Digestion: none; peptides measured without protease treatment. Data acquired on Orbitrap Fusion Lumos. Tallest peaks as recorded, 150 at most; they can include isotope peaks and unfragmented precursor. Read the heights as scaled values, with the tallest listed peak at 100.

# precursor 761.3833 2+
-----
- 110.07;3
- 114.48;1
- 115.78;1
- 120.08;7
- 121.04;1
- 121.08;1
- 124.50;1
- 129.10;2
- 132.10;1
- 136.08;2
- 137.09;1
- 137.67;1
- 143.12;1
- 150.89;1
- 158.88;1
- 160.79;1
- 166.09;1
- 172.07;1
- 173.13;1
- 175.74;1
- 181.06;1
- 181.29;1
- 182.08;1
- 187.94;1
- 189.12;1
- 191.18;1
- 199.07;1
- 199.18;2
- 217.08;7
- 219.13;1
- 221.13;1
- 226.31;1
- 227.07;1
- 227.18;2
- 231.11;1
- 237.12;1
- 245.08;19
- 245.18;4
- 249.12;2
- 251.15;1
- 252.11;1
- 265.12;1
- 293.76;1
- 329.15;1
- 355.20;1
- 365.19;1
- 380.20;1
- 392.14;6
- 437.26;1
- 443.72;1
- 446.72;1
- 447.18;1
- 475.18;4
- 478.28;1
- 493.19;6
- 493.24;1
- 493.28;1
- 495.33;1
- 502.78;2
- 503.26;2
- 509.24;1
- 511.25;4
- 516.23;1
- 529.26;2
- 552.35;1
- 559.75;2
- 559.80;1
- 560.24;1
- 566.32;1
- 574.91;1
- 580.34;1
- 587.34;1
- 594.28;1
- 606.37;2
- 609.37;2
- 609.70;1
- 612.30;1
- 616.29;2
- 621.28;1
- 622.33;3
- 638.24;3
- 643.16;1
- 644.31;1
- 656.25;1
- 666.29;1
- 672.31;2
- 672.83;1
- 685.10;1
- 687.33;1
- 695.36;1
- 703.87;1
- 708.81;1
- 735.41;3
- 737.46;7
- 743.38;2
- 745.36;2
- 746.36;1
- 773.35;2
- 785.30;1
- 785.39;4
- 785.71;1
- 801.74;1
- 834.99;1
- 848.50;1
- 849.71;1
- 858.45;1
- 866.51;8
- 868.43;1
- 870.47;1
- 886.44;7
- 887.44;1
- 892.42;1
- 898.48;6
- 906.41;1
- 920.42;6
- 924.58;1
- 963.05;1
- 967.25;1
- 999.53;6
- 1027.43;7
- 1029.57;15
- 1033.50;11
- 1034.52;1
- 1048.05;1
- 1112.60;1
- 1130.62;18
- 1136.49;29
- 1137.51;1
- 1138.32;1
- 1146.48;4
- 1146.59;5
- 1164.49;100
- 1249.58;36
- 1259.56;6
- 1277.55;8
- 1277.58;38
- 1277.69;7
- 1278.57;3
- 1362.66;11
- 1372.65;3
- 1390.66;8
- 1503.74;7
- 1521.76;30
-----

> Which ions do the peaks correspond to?
y1 +L: 132.10
y2 +I: 245.18
y4 +HL: 495.33
y5 +G: 552.35
y6 +G: 609.37
y7 +K: 737.46
y8 +E: 866.51
y9 +Y: 1029.57
y10 +T: 1130.62
y11 +F: 1277.69
y12(2+) +E: 703.87
b2 +DE: 245.08
b3 +F: 392.14
b4 +T: 493.19
b5 +Y: 656.25
b6 +E: 785.30
b9 +KGG: 1027.43
b10 +H: 1164.49
b11 +L: 1277.58
b12 +I: 1390.66
y2-H2O: 227.18
y8-H2O: 848.50
y10-H2O: 1112.60
b2-H2O: 227.07
b4-H2O: 475.18
b5-H2O: 638.24
b10-H2O: 1146.48
b11-H2O: 1259.56
b12-H2O: 1372.65
a2: 217.08
a10: 1136.49
a11: 1249.58
a12: 1362.66
p: 1521.76
FT-CO internal: 221.13
FT-H2O internal: 231.11
TY-CO internal: 237.12
FT internal: 249.12
HL internal: 251.15
GGH internal: 252.11
TY internal: 265.12
GGHL internal: 365.19
KGGH internal: 380.20
immonium H: 110.07
immonium F: 120.08
immonium Y: 136.08
immonium F+i: 121.08
b11+i: 1278.57

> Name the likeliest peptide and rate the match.
- DEFTYEKGGHLIL | near certain, 99%

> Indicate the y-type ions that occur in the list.
y1, y2, y4, y5, y6, y7, y8, y9, y10, y11 and y12.

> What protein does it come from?
E3 ubiquitin-protein ligase RNF13 (RNF13, O43567, Homo sapiens), residues 160 to 172.